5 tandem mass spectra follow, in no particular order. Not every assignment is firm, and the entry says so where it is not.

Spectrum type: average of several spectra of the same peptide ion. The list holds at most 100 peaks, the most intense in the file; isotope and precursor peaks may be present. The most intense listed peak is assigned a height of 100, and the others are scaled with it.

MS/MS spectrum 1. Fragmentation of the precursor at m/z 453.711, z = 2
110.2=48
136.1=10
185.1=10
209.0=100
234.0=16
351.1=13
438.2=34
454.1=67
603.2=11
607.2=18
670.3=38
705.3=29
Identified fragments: 670.3 y6+; 351.1 b4+; 234.0 b5++; 209.0 a2+
Rank 1: HVGGDM(+15.99)FK
Reliability: 0.90

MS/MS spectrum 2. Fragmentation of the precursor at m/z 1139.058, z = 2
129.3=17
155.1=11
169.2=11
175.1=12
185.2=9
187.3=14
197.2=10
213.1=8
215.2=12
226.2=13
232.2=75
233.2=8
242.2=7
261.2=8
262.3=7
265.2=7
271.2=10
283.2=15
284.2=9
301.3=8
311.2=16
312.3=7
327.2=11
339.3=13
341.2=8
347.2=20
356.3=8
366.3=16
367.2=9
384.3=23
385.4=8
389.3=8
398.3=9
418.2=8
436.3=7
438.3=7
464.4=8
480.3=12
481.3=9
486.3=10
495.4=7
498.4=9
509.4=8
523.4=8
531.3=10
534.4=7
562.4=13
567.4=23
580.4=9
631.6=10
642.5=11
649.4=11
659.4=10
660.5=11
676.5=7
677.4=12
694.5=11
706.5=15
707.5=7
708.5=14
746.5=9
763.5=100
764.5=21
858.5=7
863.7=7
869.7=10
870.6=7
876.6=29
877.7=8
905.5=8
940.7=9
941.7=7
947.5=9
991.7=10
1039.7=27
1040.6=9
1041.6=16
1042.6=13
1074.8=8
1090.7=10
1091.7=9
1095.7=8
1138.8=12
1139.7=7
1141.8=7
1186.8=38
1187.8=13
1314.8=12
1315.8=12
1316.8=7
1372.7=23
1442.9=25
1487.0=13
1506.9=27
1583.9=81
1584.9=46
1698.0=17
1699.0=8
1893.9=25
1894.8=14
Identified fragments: 175.1 y1+; 232.2 y2+; 347.2 y3+; 567.4 y5+; 763.5 y7+; 876.6 y8+; 1039.7 y9+; 1186.8 y10+; 1372.7 y11+; 1487.0 y12+; 1583.9 y13+; 1698.0 y14+; 947.5 y16++; 155.1 b2+; 283.2 b3+; 384.3 b4+; 481.3 b5+; 580.4 b6+; 694.5 b7+; 905.5 b9+; 215.2 y2-NH3+; 649.4 y6-NH3+; 746.5 y7-NH3+; 858.5 y8-H2O+; 265.2 b3-H2O+; 366.3 b4-H2O+; 464.4 b5-NH3+; 562.4 b6-H2O+; 676.5 b7-H2O+; 677.4 b7-NH3+; 356.3 a4+; 385.4 b4+ isotope; 764.5 y7+ isotope; 1040.6 y9+ isotope; 1187.8 y10+ isotope; 1584.9 y13+ isotope; 1699.0 y14+ isotope
Rank 1: GPQTPVNPNWFYLPVGYN(+0.98)GR
Reliability: 0.99

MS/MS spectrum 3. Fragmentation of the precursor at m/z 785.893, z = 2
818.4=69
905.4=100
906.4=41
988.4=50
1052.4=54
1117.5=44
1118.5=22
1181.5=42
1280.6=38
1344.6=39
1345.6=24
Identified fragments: 818.4 y8+; 905.4 y9+; 1052.4 y10+; 1181.5 y11+; 1344.6 y12+; 906.4 y9+ isotope; 1345.6 y12+ isotope
Rank 1: ILYEM(+15.99)SGVSETVAR
Reliability: 0.90

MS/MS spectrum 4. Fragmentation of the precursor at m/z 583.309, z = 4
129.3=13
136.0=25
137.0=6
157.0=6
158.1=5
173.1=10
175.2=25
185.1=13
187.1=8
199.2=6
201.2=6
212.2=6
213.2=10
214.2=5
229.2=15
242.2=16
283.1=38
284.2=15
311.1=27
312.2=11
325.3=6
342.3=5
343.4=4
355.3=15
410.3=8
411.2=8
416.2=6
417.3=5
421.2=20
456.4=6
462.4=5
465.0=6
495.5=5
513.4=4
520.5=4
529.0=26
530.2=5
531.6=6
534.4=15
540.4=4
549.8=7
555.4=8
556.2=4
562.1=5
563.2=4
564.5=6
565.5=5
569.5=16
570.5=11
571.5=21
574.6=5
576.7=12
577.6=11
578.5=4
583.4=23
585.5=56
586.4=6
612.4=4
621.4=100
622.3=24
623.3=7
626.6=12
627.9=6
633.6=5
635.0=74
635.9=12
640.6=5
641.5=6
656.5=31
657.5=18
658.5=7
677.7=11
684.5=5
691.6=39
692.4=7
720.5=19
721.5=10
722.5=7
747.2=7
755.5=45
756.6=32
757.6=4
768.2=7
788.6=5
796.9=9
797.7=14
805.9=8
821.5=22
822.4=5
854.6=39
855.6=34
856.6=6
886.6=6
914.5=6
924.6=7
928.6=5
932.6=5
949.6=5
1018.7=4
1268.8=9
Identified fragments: 175.2 y1+; 421.2 y3+; 534.4 y4+; 621.4 y5+; 311.1 y5++; 720.5 y6+; 821.5 y7+; 677.7 y17+++; 416.2 b4+; 928.6 b8+; 529.0 b9++; 585.5 b10++; 1268.8 b11+; 635.0 b11++; 691.6 b12++; 755.5 b13++; 283.1 b3-H2O+; 622.3 y5+ isotope; 721.5 y6+ isotope; 822.4 y7+ isotope
Rank 1: KGDDLRQDQLVIQTVSLMDR
Reliability: 0.99

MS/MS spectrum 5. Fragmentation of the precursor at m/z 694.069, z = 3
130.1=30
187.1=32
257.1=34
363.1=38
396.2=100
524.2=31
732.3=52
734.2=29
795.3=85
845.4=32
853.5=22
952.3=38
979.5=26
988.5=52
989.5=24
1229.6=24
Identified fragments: 979.5 y9+; 257.1 b2+; 988.5 b10+; 1229.6 b12+; 130.1 y1-NH3+; 853.5 b17-H2O++; 989.5 b10+ isotope
Rank 1: KQPPPASPANLQPNLAVIPK
Reliability: 0.60

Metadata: The analysed material came from Zea mays. The spectra were recorded with HCD fragmentation. Fragments were measured at unit resolution, so match them within 0.5 m/z.